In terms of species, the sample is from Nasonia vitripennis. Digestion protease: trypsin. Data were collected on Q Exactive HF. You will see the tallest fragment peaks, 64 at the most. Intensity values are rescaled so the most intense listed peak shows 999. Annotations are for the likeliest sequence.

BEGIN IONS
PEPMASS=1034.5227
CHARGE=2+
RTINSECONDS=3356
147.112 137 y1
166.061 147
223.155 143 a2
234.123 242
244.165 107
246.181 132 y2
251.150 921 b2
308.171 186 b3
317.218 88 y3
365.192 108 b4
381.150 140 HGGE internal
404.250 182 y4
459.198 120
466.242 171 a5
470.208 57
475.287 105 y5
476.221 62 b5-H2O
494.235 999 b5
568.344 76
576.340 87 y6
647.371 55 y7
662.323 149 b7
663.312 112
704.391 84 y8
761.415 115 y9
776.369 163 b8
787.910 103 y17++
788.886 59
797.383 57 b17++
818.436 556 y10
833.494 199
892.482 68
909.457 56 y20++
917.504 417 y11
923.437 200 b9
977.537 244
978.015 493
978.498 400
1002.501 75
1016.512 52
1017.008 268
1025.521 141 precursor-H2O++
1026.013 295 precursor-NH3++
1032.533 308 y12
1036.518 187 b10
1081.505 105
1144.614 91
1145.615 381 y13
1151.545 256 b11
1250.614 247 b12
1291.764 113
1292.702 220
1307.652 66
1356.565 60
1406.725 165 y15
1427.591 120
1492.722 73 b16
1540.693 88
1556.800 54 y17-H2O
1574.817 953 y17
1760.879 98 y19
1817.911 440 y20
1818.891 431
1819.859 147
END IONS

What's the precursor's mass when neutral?
2067.031 Da. Working: subtract the proton mass 1.00728 from the m/z, then multiply by 2.

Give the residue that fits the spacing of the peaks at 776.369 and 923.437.
Measured gap 147.068 versus residue mass 147.068: a match to phenylalanine (F).

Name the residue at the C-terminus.
K = lysine.

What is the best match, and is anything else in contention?
LHGGEPANFLDVGGGATASAVK (high)